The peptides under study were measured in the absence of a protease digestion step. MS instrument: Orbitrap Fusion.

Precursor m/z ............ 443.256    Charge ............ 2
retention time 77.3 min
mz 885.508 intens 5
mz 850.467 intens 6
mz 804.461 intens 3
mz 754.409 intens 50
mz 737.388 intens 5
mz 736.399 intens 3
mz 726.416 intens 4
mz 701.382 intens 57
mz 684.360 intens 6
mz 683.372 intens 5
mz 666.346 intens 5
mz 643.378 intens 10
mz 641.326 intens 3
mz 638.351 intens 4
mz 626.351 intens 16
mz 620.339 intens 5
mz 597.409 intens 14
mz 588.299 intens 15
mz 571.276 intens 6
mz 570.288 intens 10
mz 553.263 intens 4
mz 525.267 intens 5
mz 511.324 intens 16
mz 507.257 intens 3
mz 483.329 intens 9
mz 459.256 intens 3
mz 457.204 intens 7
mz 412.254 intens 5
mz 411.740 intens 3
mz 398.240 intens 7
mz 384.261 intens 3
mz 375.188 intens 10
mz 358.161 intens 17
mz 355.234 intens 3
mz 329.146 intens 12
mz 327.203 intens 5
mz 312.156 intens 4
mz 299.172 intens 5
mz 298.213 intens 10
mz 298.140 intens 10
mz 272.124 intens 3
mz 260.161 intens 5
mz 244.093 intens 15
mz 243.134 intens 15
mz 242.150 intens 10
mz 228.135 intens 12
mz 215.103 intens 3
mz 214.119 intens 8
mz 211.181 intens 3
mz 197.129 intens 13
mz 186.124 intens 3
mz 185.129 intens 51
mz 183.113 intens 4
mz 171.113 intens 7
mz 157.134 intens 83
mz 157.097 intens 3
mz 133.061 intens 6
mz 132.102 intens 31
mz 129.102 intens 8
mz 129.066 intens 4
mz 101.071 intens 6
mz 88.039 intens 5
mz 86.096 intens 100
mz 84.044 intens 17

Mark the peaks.
  132.102 y1+ +I
  260.161 y2+ +Q
  375.188 y3+ +D
  588.299 y6+ +GGV
  701.382 y7+ +L
  185.129 b2+ +AI
  298.213 b3+ +L
  355.234 b4+ +G
  412.254 b5+ +G
  511.324 b6+ +V
  626.351 b7+ +D
  754.409 b8+ +Q
  242.150 y2-H2O+
  243.134 y2-NH3+
  358.161 y3-NH3+
  570.288 y6-H2O+
  571.276 y6-NH3+
  683.372 y7-H2O+
  684.360 y7-NH3+
  736.399 b8-H2O+
  737.388 b8-NH3+
  157.134 a2+
  384.261 a5+
  483.329 a6+
  726.416 a8+
  885.508 prec+
  129.102 internal-GV-CO
  157.097 internal-GV
  171.113 internal-LG
  214.119 internal-GGV
  215.103 internal-VD
  228.135 internal-LGG
  244.093 internal-DQ
  272.124 internal-GVD
  327.203 internal-LGGV
  329.146 internal-GGVD
  84.044 immonium Q-NH3
  86.096 immonium L/I
  88.039 immonium D
  101.071 immonium Q

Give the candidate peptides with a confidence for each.
AILGGVDQI
Probability correct: 99%

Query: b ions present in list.
b2, b3, b4, b5, b6, b7 and b8.

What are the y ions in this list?
y1, y2, y3, y6 and y7.

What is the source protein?
RNA 2'-O-methyltransferase FBLL1 (FBLL1, A6NHQ2), residues 159 to 167 (shared; other genes: 1).

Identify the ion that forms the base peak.
m/z 86.096: immonium L/I, the immonium ion of leucine or isoleucine.